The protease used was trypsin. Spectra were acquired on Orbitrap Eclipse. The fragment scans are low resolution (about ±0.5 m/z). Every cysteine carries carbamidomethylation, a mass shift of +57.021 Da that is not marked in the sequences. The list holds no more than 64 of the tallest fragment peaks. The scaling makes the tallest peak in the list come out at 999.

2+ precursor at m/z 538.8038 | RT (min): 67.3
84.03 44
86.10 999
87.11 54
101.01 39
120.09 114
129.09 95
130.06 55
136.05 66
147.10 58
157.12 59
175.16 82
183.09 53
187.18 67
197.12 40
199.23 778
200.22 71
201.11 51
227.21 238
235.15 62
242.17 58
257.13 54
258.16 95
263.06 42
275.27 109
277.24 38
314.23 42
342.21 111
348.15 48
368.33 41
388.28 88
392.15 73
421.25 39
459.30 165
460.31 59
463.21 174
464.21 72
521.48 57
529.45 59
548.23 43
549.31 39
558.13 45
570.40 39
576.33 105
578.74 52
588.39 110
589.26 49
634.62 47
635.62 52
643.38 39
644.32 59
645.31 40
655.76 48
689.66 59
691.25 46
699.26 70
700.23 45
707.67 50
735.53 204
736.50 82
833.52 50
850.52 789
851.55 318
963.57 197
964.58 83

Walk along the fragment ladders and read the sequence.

Neutral precursor mass: 1075.593 Da, from m/z 538.8038 at charge 2+.

y series, read from the C-terminus, starting from water plus a proton (19.018):
y1 147.10: +128.08 = K/Q
y2 275.27: +128.17 = K/Q
y3 388.28: +113.01 = L/I
y4 459.30: +71.02 = A
y5 588.39: +129.09 = E
y6 735.53: +147.14 = F
y7 850.52: +114.99 = D
y8 963.57: +113.05 = L/I
From the final y ion to the full peptide (MH+): 113.03 = L/I

Reading the b ions from the N-terminus, with a proton (1.007) as the start:
b2 227.21: +226.20 = a gap (could be E + P, or L/I + L/I, in either order)
b3 342.21: +115.00 = D

The matched peptide is LLDFEALQK, calculated mass 1075.591 Da. The steps do not tell L from I or K from Q, so the letters chosen there are not shown by the ladders.

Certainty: 99%
Interpreted peaks:
mz,ion
120.09,immonium F
129.09,y1-H2O
147.10,y1
199.23,a2
227.21,b2
257.13,y2-H2O
258.16,y2-NH3
275.27,y2
314.23,a3
342.21,b3
368.33,y6++
388.28,y3
459.30,y4
460.31,y4 iso1
570.40,y5-H2O
588.39,y5
589.26,y5 iso1
735.53,y6
736.50,y6 iso1
833.52,y7-NH3
850.52,y7
851.55,y7 iso1
963.57,y8
964.58,y8 iso1